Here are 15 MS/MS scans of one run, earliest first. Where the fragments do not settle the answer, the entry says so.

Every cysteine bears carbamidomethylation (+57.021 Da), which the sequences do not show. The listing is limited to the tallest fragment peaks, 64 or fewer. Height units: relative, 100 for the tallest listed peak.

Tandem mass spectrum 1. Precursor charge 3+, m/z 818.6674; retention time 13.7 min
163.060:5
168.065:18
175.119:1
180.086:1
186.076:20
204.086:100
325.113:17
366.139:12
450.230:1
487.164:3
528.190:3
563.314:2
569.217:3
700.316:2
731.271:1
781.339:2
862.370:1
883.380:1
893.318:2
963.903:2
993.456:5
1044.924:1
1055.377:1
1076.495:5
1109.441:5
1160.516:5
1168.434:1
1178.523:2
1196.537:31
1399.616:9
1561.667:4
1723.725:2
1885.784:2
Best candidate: N[Glycan:HexNAc4Hex4]NSDISSTR
How sure: probable
Monoisotopic mass: 2452.9811 Da
Fragment assignments: [(175.119, "y1"), (450.230, "y4"), (563.314, "y5"), (168.065, "HexNAc-2H2O"), (186.076, "HexNAc-H2O"), (204.086, "HexNAc"), (366.139, "HexHexNAc"), (528.190, "Hex2HexNAc"), (700.316, "Y2 2+"), (781.339, "Y3 2+"), (862.370, "Y4 2+"), (993.456, "Y0"), (1196.537, "Y1"), (1399.616, "Y2"), (1561.667, "Y3"), (1723.725, "Y4"), (1885.784, "Y5")]

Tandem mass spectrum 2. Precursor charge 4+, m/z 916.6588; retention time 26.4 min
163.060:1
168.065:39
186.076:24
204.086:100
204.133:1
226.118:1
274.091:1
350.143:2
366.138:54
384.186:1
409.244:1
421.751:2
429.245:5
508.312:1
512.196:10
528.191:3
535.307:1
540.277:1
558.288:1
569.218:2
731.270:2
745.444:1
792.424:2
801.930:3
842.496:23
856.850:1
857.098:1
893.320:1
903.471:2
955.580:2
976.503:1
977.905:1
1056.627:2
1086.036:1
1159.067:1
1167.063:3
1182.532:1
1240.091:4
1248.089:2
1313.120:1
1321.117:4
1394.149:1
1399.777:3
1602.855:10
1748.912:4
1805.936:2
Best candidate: ASNATLPPITVTSK with an N-glycan of about 2264 Da, composition not settled
How sure: probable
Fragment assignments: [(535.307, "y5"), (745.444, "y7"), (842.496, "y8"), (421.751, "y8 2+"), (955.580, "y9"), (1056.627, "y10"), (558.288, "b6"), (540.277, "b6-H2O"), (168.065, "HexNAc-2H2O"), (186.076, "HexNAc-H2O"), (204.086, "HexNAc"), (366.138, "HexHexNAc"), (512.196, "HexHexNAcFuc"), (528.191, "Hex2HexNAc"), (801.930, "Y1 2+"), (903.471, "Y2 2+"), (976.503, "Y2+Fuc 2+"), (1399.777, "Y0"), (1602.855, "Y1"), (1748.912, "Y1+Fuc"), (1805.936, "Y2"), (409.244, "internal TLPP"), (508.312, "internal PPITV")]

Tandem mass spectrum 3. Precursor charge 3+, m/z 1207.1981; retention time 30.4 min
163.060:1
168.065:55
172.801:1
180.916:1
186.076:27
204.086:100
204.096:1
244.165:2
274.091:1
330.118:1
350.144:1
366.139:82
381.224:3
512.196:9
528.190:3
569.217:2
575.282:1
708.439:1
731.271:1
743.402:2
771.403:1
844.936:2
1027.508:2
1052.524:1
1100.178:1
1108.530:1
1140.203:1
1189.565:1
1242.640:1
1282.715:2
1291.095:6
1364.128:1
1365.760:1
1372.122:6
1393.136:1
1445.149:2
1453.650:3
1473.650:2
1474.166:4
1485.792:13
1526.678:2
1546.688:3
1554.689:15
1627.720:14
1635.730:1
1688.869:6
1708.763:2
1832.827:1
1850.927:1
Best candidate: AEFN[Glycan:HexNAc6Hex6Fuc1]ITLIHPK
How sure: probable
Monoisotopic mass: 3618.5592 Da
Fragment assignments: [(244.165, "y2"), (381.224, "y3"), (708.439, "y6"), (575.282, "b5"), (771.403, "b7-H2O"), (168.065, "HexNAc-2H2O"), (186.076, "HexNAc-H2O"), (204.086, "HexNAc"), (366.139, "HexHexNAc"), (512.196, "HexHexNAcFuc"), (528.190, "Hex2HexNAc"), (743.402, "Y1 2+"), (844.936, "Y2 2+"), (1282.715, "Y0"), (1485.792, "Y1"), (1688.869, "Y2"), (1850.927, "Y3")]

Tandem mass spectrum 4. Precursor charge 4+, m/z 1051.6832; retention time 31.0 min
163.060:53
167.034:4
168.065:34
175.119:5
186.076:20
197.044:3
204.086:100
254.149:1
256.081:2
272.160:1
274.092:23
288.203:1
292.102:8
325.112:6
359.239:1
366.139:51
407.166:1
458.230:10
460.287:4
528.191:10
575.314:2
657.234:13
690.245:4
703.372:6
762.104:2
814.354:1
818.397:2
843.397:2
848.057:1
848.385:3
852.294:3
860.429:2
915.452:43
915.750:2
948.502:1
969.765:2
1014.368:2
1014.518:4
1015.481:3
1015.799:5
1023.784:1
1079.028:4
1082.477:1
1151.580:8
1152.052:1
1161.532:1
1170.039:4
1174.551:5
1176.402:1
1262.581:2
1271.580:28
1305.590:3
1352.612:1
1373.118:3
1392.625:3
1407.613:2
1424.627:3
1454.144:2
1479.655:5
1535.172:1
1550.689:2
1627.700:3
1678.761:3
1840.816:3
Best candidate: GLTFQQNASSMCVPDQDTAIR plus an N-glycan near 1865 Da; its composition is open
How sure: probable
Fragment assignments: [(175.119, "y1"), (288.203, "y2"), (359.239, "y3"), (460.287, "y4"), (575.314, "y5"), (703.372, "y6"), (818.397, "y7"), (915.452, "y8"), (458.230, "y8 2+"), (1014.518, "y9"), (1174.551, "y10"), (1305.590, "y11"), (1392.625, "y12"), (1479.655, "y13"), (1550.689, "y14"), (272.160, "b3"), (860.429, "b8"), (1424.627, "b13"), (254.149, "b3-H2O"), (843.397, "b8-NH3"), (1407.613, "b13-NH3"), (168.065, "HexNAc-2H2O"), (186.076, "HexNAc-H2O"), (204.086, "HexNAc"), (366.139, "HexHexNAc"), (528.191, "Hex2HexNAc"), (848.057, "Y1 3+"), (915.750, "Y2 3+"), (969.765, "Y3 3+"), (1023.784, "Y4 3+"), (1170.039, "Y0 2+"), (1271.580, "Y1 2+"), (1373.118, "Y2 2+"), (1454.144, "Y3 2+"), (1535.172, "Y4 2+"), (848.385, "Y1 3+ isotope")]

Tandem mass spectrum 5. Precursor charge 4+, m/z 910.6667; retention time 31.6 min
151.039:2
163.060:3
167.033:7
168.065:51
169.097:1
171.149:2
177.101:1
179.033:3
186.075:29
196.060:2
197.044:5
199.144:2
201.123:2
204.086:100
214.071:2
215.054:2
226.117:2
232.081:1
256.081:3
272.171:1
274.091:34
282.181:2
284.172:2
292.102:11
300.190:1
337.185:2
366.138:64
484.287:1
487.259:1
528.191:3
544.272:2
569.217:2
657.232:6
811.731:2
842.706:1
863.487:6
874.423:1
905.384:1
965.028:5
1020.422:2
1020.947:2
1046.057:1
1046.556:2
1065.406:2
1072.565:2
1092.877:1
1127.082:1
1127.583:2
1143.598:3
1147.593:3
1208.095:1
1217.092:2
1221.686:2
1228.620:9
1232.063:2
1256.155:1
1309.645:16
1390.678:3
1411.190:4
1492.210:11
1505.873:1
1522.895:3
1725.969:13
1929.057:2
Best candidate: VVTVAALGTN[Glycan:HexNAc5Hex5NeuAc1]ISIHK
How sure: probable
Monoisotopic mass: 3638.6443 Da
Fragment assignments: [(284.172, "y2"), (484.287, "y4"), (199.144, "b2"), (300.190, "b3"), (282.181, "b3-H2O"), (171.149, "a2"), (168.065, "HexNAc-2H2O"), (186.075, "HexNAc-H2O"), (204.086, "HexNAc"), (274.091, "NeuAc-H2O"), (292.102, "NeuAc"), (366.138, "HexHexNAc"), (528.191, "Hex2HexNAc"), (657.232, "HexHexNAcNeuAc"), (863.487, "Y1 2+"), (965.028, "Y2 2+"), (1046.057, "Y3 2+"), (1127.082, "Y4 2+"), (1208.095, "Y5 2+"), (1522.895, "Y0"), (1725.969, "Y1"), (1929.057, "Y2"), (201.123, "internal VT"), (1046.556, "Y3 2+ isotope"), (1127.583, "Y4 2+ isotope")]

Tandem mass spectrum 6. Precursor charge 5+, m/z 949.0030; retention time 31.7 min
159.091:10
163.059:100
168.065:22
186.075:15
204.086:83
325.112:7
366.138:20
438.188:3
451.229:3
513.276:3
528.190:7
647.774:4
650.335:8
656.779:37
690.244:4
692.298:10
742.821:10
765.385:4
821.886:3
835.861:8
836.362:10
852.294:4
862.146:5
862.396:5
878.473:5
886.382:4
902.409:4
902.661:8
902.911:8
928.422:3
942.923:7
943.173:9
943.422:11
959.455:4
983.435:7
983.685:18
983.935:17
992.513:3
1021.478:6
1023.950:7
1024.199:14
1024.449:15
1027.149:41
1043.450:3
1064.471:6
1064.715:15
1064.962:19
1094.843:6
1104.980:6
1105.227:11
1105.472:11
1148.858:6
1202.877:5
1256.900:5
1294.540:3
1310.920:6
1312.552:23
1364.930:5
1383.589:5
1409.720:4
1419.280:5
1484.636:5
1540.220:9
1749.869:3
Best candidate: AEIHGGSLIN[Glycan:HexNAc2Hex9]LTWTAPGDDYDHGTAHK
How sure: probable
Monoisotopic mass: 4739.9867 Da
Fragment assignments: [(513.276, "y5"), (650.335, "y6"), (928.422, "y8"), (1043.450, "y9"), (1312.552, "y12"), (656.779, "y12 2+"), (438.188, "y12 3+"), (1383.589, "y13"), (692.298, "y13 2+"), (1484.636, "y14"), (742.821, "y14 2+"), (835.861, "y15 2+"), (886.382, "y16 2+"), (942.923, "y17 2+"), (451.229, "b4"), (765.385, "b8"), (878.473, "b9"), (992.513, "b10"), (1294.540, "y12-H2O"), (647.774, "y12-H2O 2+"), (168.065, "HexNAc-2H2O"), (186.075, "HexNAc-H2O"), (204.086, "HexNAc"), (366.138, "HexHexNAc"), (528.190, "Hex2HexNAc"), (902.409, "Y4 4+"), (959.455, "Y0 3+"), (1027.149, "Y1 3+"), (1094.843, "Y2 3+"), (1148.858, "Y3 3+"), (1202.877, "Y4 3+"), (1256.900, "Y5 3+"), (1540.220, "Y1 2+"), (159.091, "immonium W"), (836.362, "y15 2+ isotope"), (902.661, "Y4 4+ isotope"), (902.911, "Y4 4+ 2nd isotope"), (943.422, "y17 2+ isotope")]

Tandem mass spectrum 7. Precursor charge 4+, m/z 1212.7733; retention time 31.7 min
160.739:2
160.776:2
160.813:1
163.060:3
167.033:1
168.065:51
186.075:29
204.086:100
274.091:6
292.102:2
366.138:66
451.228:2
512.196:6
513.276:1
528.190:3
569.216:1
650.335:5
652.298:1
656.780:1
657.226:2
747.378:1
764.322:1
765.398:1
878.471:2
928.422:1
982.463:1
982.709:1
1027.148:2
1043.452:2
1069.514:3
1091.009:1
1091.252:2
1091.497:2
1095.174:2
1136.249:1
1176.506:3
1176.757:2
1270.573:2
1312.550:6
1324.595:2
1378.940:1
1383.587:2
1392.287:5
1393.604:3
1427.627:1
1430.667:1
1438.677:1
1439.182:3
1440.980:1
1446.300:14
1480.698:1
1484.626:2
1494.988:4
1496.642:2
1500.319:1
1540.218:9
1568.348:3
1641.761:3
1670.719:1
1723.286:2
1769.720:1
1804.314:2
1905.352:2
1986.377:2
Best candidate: AEIHGGSLINLTWTAPGDDYDHGTAHK plus an N-glycan near 1972 Da; its composition is open
How sure: probable
Fragment assignments: [(513.276, "y5"), (650.335, "y6"), (928.422, "y8"), (1043.452, "y9"), (1312.550, "y12"), (656.780, "y12 2+"), (1383.587, "y13"), (1484.626, "y14"), (1670.719, "y15"), (451.228, "b4"), (652.298, "b7"), (878.471, "b9"), (168.065, "HexNAc-2H2O"), (186.075, "HexNAc-H2O"), (204.086, "HexNAc"), (366.138, "HexHexNAc"), (512.196, "HexHexNAcFuc"), (528.190, "Hex2HexNAc"), (1027.148, "Y1 3+"), (1438.677, "Y0 2+"), (1540.218, "Y1 2+"), (1641.761, "Y2 2+"), (1439.182, "Y0 2+ isotope")]

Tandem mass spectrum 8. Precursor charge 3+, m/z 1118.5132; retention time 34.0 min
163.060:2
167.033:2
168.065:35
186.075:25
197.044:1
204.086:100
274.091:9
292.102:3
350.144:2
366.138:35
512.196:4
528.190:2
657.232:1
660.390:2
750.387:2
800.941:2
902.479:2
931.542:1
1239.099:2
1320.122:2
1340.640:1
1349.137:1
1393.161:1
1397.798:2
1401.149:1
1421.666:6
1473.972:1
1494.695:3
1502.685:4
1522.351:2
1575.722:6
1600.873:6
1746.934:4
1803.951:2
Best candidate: unassigned

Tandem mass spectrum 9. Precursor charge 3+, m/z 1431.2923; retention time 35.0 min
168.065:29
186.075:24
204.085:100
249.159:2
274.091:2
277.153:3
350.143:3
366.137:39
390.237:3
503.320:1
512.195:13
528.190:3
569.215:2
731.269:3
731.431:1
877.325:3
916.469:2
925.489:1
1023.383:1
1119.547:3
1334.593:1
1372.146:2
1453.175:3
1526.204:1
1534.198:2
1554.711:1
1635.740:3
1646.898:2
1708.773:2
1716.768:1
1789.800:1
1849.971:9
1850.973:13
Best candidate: YIIILDPAISGNETK plus an N-glycan near 2645 Da; its composition is open
How sure: probable
Fragment assignments: [(916.469, "y9"), (277.153, "b2"), (390.237, "b3"), (503.320, "b4"), (731.431, "b6"), (249.159, "a2"), (168.065, "HexNAc-2H2O"), (186.075, "HexNAc-H2O"), (204.085, "HexNAc"), (366.137, "HexHexNAc"), (512.195, "HexHexNAcFuc"), (528.190, "Hex2HexNAc"), (925.489, "Y1 2+"), (1646.898, "Y0"), (1849.971, "Y1"), (1850.973, "Y1 isotope")]

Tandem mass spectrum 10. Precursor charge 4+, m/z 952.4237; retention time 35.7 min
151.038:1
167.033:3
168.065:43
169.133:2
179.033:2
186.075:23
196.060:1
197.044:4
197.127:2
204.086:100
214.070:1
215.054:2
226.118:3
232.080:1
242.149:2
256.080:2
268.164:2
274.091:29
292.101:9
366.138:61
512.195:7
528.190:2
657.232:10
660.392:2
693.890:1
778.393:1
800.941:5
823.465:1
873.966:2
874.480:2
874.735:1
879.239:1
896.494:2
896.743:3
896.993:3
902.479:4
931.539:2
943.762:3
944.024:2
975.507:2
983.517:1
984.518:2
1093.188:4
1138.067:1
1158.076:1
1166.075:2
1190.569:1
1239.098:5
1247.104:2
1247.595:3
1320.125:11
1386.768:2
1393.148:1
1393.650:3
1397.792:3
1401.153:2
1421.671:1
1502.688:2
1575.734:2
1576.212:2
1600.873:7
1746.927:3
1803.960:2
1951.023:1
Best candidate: VPGNVTAVLGETLK carrying about 2409 Da of N-glycan of unsettled composition
How sure: probable
Fragment assignments: [(660.392, "y6"), (931.539, "y9"), (197.127, "b2"), (169.133, "a2"), (168.065, "HexNAc-2H2O"), (186.075, "HexNAc-H2O"), (204.086, "HexNAc"), (274.091, "NeuAc-H2O"), (292.101, "NeuAc"), (366.138, "HexHexNAc"), (512.195, "HexHexNAcFuc"), (528.190, "Hex2HexNAc"), (657.232, "HexHexNAcNeuAc"), (800.941, "Y1 2+"), (873.966, "Y1+Fuc 2+"), (902.479, "Y2 2+"), (975.507, "Y2+Fuc 2+"), (983.517, "Y3 2+"), (1397.792, "Y0"), (1600.873, "Y1"), (1746.927, "Y1+Fuc"), (1803.960, "Y2")]

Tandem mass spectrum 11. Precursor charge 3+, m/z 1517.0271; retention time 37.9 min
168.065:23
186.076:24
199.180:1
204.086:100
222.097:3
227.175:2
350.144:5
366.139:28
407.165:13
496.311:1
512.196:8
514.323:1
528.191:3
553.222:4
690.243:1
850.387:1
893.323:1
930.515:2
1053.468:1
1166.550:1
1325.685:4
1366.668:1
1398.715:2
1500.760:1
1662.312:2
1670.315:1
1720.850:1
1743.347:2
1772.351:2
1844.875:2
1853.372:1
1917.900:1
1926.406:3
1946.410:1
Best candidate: none found

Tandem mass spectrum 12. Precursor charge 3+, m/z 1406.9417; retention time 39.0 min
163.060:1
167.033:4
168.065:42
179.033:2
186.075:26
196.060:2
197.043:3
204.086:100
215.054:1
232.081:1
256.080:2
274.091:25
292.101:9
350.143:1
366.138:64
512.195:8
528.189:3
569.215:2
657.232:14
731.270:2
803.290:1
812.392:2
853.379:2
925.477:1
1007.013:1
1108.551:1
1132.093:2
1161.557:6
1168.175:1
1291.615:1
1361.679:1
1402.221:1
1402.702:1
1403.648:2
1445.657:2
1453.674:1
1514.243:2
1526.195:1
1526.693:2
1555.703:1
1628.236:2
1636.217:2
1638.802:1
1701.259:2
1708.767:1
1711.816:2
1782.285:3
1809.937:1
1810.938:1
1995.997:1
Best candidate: unidentified

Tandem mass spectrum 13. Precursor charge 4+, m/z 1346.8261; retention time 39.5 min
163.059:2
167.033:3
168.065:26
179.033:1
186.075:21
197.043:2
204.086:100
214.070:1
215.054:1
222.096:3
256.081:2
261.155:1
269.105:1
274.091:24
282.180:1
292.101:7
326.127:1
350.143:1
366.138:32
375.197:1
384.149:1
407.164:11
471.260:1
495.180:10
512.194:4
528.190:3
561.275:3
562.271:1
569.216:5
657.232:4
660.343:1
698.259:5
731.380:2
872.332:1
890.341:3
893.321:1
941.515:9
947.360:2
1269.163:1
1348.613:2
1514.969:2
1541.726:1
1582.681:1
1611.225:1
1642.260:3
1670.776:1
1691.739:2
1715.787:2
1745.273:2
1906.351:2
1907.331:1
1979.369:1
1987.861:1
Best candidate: unassigned

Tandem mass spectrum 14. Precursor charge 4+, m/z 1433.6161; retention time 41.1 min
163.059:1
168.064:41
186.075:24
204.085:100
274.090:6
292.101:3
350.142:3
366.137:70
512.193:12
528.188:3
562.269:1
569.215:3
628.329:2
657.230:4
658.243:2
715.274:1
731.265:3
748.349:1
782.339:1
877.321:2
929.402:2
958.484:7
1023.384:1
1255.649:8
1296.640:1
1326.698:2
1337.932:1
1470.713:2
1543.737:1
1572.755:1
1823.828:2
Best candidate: NPNNDQVFPN[Glycan:HexNAc7Hex7Fuc1NeuAc1]GTLAPSIPIWGGSWR picked at isotope +1
How sure: probable
Monoisotopic mass: 5729.4196 Da
Fragment assignments: [(562.269, "y5"), (748.349, "y6"), (958.484, "y8"), (1255.649, "y11"), (628.329, "y11 2+"), (1326.698, "y12"), (782.339, "b7"), (929.402, "b8"), (168.064, "HexNAc-2H2O"), (186.075, "HexNAc-H2O"), (204.085, "HexNAc"), (274.090, "NeuAc-H2O"), (292.101, "NeuAc"), (366.137, "HexHexNAc"), (512.193, "HexHexNAcFuc"), (528.188, "Hex2HexNAc"), (657.230, "HexHexNAcNeuAc"), (1470.713, "Y1 2+"), (1543.737, "Y1+Fuc 2+")]

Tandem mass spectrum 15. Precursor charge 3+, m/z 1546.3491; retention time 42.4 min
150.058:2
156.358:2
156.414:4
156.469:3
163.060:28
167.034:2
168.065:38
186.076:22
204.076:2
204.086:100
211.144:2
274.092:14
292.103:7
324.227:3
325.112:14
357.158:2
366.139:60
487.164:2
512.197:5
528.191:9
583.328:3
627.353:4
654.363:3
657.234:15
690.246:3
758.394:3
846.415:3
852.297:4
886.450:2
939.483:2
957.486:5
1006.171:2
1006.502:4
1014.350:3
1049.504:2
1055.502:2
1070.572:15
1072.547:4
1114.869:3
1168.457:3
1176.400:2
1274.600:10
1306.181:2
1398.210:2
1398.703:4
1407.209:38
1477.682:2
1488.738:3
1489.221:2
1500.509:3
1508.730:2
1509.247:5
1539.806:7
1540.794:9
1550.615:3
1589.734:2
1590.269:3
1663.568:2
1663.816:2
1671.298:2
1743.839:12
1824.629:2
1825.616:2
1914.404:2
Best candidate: MATPLLMQALPMGALPQGPMQNATK plus an N-glycan near 2027 Da; its composition is open
How sure: probable
Fragment assignments: [(846.415, "y8"), (627.353, "b6"), (758.394, "b7"), (886.450, "b8"), (957.486, "b9"), (1070.572, "b10"), (1539.806, "b15"), (939.483, "b9-H2O"), (168.065, "HexNAc-2H2O"), (186.076, "HexNAc-H2O"), (204.086, "HexNAc"), (366.139, "HexHexNAc"), (528.191, "Hex2HexNAc"), (1006.171, "Y2 3+"), (1407.209, "Y1 2+"), (1508.730, "Y2 2+"), (211.144, "internal PL"), (324.227, "internal PLL"), (357.158, "internal PMQ"), (583.328, "internal PLLMQ"), (654.363, "internal PLLMQA"), (1006.502, "Y2 3+ isotope")]

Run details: The sample was digested using trypsin. Fragmentation technique: HCD.